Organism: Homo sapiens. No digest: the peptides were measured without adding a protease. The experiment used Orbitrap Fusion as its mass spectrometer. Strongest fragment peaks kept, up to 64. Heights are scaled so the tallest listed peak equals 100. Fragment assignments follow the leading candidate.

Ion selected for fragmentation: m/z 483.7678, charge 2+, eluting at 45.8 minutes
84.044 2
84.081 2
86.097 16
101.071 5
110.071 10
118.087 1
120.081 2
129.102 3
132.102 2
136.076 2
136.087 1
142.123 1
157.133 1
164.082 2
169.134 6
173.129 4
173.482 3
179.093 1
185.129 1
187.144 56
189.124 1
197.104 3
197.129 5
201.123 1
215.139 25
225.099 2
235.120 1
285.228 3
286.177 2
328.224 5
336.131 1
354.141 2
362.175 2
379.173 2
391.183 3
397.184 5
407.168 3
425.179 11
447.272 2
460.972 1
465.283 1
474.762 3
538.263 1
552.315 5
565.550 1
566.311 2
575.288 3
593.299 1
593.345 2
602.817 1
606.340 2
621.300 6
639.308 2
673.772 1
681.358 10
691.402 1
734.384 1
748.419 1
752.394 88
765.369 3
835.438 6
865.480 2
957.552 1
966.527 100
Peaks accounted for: 132.102 (y1 +L), 328.224 (y3 +PV), 465.283 (y4 +H), 552.315 (y5 +S), 681.358 (y6 +E), 752.394 (y7 +A), 865.480 (y8 +L), 215.139 (b2 +TL), 286.177 (b3 +A), 639.308 (b6 +ESH), 835.438 (b8 +PV), 447.272 (y4-H2O), 734.384 (y7-H2O), 197.129 (b2-H2O), 621.300 (b6-H2O), 187.144 (a2), 474.762 (prec-H2O 2+), 966.527 (prec), 157.133 (internal-LA-CO), 185.129 (internal-LA), 197.104 (internal-SH-CO), 225.099 (internal-SH), 235.120 (internal-HP), 336.131 (internal-ESH-H2O), 354.141 (internal-ESH), 425.179 (internal-AESH), 84.044 (immonium E-H2O), 86.097 (immonium L/I), 110.071 (immonium H)
Peptide call: TLAESHPVL
Match confidence: almost certain
Backbone bonds with an ion: 7 of 8
Observed mass: 965.521 Da
Order taken from the database: P7-V8